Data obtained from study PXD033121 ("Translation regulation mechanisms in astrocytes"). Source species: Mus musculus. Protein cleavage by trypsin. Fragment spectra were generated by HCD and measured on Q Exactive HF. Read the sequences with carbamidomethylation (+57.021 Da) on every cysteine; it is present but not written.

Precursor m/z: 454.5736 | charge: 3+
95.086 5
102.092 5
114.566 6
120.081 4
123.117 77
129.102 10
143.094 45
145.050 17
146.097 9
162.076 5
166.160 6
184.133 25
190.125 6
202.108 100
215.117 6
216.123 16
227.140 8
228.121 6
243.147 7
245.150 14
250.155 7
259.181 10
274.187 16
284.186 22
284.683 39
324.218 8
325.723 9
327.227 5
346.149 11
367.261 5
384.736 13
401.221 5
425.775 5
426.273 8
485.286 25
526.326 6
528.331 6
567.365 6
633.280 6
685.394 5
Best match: no reliable match
Measured neutral mass: 1360.699 Da